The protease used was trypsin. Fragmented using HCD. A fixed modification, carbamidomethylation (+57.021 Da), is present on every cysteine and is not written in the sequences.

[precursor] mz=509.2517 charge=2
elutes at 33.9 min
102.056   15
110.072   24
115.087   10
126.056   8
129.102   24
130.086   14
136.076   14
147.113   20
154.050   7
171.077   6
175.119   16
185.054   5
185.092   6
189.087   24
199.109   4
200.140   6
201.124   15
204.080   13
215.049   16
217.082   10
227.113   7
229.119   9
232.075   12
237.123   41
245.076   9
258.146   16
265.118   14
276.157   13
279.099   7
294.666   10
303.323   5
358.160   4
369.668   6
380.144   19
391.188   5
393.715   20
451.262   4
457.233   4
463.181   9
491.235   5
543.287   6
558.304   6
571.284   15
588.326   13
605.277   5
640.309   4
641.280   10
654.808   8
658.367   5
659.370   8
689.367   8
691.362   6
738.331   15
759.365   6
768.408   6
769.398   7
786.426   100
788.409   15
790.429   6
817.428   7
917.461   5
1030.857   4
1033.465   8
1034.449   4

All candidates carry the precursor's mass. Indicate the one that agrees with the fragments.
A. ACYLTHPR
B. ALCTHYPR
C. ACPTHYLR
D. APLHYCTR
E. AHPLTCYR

C (ACPTHYLR). b and y ions with a match: 4 for A, 1 for B, 8 for C, 1 for D and 1 for E.

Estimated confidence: secure
Ion assignments:
y6: 786.426
immonium H: 110.072
y6++: 393.715
y1: 175.119
immonium Y: 136.076
y4: 588.326
a2: 204.080
b2: 232.075
y4++: 294.666
y5: 689.367
y6-NH3: 769.398
y6-H2O: 768.408
y3: 451.262